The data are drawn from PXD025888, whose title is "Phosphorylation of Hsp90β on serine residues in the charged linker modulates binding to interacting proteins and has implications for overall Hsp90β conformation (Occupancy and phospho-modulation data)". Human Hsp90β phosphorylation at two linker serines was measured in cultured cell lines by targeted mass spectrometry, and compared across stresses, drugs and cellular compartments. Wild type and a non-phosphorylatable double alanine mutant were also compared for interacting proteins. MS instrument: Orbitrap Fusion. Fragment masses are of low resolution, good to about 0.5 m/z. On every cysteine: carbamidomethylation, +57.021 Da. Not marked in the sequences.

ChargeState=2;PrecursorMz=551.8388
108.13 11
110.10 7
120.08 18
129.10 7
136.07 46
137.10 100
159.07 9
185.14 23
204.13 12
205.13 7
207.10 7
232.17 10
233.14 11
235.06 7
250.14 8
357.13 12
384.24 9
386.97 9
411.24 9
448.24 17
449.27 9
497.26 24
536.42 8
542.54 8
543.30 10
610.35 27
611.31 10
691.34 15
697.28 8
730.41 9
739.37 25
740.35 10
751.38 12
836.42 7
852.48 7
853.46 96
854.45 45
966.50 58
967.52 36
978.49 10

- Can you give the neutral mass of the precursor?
  1101.663 Da, obtained as 2 × (m/z − 1.00728).

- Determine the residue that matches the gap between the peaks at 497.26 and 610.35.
  With a residue mass of 113.08, leucine or isoleucine (L/I) matches the gap of 113.09.

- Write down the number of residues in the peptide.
  A total of 9 residues.

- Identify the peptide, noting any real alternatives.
  K[Label:13C(6)15N(2)]LNEILQAR[Label:13C(6)15N(4)]
Assignment confidence: 99%

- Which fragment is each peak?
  {"y1": 185.14, "b2-H2O": 232.17, "b2-NH3": 233.14, "b2": 250.14, "y3": 384.24, "y4": 497.26, "y5": 610.35, "y5 iso1": 611.31, "y6": 739.37, "y6 iso1": 740.35, "y7-NH3": 836.42, "y7": 853.46, "y7 iso1": 854.45, "y8": 966.50, "y8 iso1": 967.52}